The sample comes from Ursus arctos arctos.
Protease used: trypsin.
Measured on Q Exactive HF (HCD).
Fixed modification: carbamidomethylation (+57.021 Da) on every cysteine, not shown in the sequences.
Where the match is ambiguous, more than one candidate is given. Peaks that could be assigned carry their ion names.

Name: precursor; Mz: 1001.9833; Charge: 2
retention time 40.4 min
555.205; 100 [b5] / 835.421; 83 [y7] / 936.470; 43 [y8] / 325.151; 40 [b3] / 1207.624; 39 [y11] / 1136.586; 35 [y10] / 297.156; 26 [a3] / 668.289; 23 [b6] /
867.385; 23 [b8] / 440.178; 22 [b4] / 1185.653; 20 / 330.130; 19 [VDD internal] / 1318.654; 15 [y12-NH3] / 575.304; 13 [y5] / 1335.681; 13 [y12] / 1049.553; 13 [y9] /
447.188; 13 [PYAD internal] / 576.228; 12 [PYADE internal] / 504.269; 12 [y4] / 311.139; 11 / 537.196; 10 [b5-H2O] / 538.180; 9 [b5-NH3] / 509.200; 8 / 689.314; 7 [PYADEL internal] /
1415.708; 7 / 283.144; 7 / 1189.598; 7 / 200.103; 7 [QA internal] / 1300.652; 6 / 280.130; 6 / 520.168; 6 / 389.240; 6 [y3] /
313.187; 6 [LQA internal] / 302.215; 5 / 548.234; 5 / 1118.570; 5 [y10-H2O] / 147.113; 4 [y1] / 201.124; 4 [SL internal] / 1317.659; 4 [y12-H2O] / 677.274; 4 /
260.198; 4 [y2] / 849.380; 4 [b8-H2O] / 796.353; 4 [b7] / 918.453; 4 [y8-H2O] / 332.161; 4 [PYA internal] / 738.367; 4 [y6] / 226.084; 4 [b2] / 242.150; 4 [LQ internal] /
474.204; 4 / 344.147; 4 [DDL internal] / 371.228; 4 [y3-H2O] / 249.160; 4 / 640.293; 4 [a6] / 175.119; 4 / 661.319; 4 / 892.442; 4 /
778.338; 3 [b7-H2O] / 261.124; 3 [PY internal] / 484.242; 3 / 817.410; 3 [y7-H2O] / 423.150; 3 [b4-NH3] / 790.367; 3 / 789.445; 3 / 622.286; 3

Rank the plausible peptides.
[Gln->pyro-Glu]-QNVDDLQASLTPYADELK (confidence 0.99)
Likely interfering peptide: FYYIDDPEGLEVTITAR, charge 2, m/z 1001.50; its peaks: y1 (175.12) | b2 (311.14) | b3 (474.20) | y7 (789.45) | y11 (1185.65) | y13 (1415.71)